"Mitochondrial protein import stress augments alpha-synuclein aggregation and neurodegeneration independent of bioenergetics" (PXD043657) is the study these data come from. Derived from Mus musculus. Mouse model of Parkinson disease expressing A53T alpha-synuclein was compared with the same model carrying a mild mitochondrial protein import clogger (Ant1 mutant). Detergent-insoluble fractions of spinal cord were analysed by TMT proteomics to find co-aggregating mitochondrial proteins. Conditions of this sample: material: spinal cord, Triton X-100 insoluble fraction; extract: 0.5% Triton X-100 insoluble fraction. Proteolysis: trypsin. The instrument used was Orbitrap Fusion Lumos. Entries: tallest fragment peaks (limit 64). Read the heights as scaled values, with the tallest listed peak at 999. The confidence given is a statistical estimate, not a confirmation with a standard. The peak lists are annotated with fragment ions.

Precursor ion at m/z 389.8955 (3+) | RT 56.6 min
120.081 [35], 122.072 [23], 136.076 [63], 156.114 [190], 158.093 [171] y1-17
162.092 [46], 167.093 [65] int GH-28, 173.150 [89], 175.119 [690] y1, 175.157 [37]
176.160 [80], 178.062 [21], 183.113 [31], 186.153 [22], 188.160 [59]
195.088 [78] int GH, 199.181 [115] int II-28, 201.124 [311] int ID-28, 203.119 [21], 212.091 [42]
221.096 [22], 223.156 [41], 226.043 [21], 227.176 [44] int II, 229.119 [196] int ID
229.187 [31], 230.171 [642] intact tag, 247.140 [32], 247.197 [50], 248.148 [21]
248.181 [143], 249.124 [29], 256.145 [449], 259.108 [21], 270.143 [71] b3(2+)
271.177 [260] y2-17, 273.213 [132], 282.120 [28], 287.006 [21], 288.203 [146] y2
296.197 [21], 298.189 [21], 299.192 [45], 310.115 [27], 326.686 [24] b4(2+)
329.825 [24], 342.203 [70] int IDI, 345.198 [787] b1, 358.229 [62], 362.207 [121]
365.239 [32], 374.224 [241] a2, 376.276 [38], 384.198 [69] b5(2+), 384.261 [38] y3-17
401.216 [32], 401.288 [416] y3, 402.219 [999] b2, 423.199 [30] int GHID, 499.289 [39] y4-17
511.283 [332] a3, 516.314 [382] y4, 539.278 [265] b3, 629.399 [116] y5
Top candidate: (tmt)-N(deam)GHIDIIR
How sure: firm, 99%
Alternative assignments: none close
Molecular formula: C48[13C]4H87N14[15N]O15 | Error: +3.1 ppm | Bonds covered: 7 of 7 | From protein: Caskin-1 (Caskin1, Q6P9K8) | Position in protein: 199-206